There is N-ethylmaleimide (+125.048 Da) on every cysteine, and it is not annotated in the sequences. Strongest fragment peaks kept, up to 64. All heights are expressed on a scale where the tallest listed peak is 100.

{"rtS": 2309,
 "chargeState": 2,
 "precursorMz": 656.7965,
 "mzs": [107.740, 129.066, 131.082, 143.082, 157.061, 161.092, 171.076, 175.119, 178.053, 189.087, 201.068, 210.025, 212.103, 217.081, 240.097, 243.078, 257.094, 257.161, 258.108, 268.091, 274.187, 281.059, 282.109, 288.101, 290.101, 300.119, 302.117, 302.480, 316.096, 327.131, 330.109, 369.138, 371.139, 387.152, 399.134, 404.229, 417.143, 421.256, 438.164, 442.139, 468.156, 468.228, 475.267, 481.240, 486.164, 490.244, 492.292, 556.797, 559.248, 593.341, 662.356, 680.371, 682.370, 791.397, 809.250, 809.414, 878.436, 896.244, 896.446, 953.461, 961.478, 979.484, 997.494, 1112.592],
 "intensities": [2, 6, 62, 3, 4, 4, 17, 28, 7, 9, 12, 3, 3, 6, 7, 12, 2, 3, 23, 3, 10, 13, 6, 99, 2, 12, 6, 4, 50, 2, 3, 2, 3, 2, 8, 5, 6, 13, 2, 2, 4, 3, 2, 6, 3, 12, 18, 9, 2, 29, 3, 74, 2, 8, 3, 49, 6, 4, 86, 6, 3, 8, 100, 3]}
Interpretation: SCTSESTAFVR [0.99]
Molecular formula: C54H85N15O21S
Explained intensity: 73%
Bonds covered: 9 of 10
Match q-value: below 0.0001
Source protein: Carnitine O-palmitoyltransferase 1, muscle isoform (Cpt1b, Q63704)
Organism: Rattus norvegicus
Measured neutral mass: 1311.578 Da
Fragment ions: 161.09 (int TS-CO), 171.08 (int TS-H2O), 175.12 (y1), 189.09 (int TS), 217.08 (int SE), 257.16 (y2-NH3), 274.19 (y2), 288.10 (a2), 302.12 (int CT-CO), 316.10 (b2), 330.11 (int CT), 399.13 (b3-H2O), 404.23 (y3-NH3), 417.14 (b3), 421.26 (y3), 475.27 (y4-NH3), 486.16 (b4-H2O), 490.24 (y9-H2O^2+), 492.29 (y4), 593.34 (y5), 662.36 (y6-H2O), 680.37 (y6), 791.40 (y7-H2O), 809.41 (y7), 878.44 (y8-H2O), 896.45 (y8), 979.48 (y9-H2O), 997.49 (y9)

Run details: The origin of the sample is Rattus norvegicus. Sample details: material: cardiac mitochondria; treatment: ex vivo ischemia-reperfusion; medium: hyperglycemic Krebs-Henseleit buffer. The proteins underwent trypsin digestion. Note that the instrument was Q Exactive HF.